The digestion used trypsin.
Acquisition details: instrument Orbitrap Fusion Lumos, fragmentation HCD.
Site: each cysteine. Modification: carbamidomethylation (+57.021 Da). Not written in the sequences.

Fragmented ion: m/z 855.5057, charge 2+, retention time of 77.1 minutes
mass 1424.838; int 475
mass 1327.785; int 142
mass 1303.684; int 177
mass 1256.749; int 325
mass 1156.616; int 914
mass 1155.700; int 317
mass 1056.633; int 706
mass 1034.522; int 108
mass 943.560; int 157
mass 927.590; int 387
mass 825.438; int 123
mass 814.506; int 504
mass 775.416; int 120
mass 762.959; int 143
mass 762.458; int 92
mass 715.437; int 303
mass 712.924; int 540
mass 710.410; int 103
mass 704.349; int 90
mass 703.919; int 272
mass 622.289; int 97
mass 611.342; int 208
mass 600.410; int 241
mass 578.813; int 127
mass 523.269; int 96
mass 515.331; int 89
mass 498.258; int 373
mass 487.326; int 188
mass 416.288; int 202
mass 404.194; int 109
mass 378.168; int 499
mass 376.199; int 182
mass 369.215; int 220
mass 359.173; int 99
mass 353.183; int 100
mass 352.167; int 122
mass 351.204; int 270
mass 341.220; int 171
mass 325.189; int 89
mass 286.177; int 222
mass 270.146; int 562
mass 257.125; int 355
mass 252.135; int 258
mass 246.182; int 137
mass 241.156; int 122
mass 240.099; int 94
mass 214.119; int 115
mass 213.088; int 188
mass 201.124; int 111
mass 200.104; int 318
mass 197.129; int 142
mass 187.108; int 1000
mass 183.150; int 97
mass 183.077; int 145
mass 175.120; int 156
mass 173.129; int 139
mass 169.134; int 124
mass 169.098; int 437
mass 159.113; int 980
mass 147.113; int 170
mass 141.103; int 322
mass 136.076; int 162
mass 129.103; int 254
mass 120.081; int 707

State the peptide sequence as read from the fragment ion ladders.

The precursor at m/z 855.5057, charge 2+, has a neutral mass of 1708.997 Da.

y ladder as read from the C-terminus, with water plus a proton (19.018) as the base:
y1 147.113: +128.095 = K
y2 246.182: +99.069 = V
y4 416.288: +170.106 = tentatively A + V, or G + L/I, order unknown
y5 487.326: +71.038 = A
y6 600.410: +113.084 = L/I
y7 715.437: +115.027 = D
y8 814.506: +99.069 = V
y9 927.590: +113.084 = L/I
y10 1056.633: +129.043 = E
y11 1155.700: +99.067 = V
y12 1256.749: +101.049 = T
y13 1327.785: +71.036 = A
y14 1424.838: +97.053 = P
Delta mass, final y ion to intact peptide (MH+): 285.17 = tentatively V + W, order unknown

From a start of one proton (1.007), the b ions read from the N-terminal end:
b2 187.108: +186.101 = tentatively S + V, order unknown
b3 286.177: +99.069 = V

The steps fix [186.101 Da]VPATVELVDLA[170.106 Da]VK, where a mass stands for residues that they leave open. I and L are not distinguished.

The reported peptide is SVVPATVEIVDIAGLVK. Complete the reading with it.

Gap 186.101 -> SV (186.100)
Gap 170.106 -> GL (170.106)
The whole peptide comes to 1708.997 Da, against 1708.997 measured.

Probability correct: 99%
Annotation: 129.103 y1-H2O, 147.113 y1, 159.113 a2, 169.098 b2-H2O, 169.134 internal VP-CO, 173.129 internal TV-CO, 187.108 b2, 197.129 internal VP, 201.124 internal TV, 246.182 y2, 252.135 internal PAT-H2O, 270.146 internal PAT, 286.177 b3, 341.220 internal AGLV, 369.215 internal VPAT, 416.288 y4, 487.326 y5, 498.258 internal PATVE, 600.410 y6, 611.342 internal PATVEI, 703.919 y14-H2O^2, 712.924 y14^2, 715.437 y7, 762.458 y15^2, 762.959 y15^2 iso1, 814.506 y8, 927.590 y9, 1056.633 y10, 1155.700 y11, 1256.749 y12, 1327.785 y13, 1424.838 y14
Another precursor seems to contribute: AQGFFPGNLMEIINR, 2+, precursor 853.94. Ions: 175.120 y1, 200.104 b2, 257.125 b3, 404.194 b4, 515.331 y4, 775.416 y6, 1156.616 y10, 1303.684 y11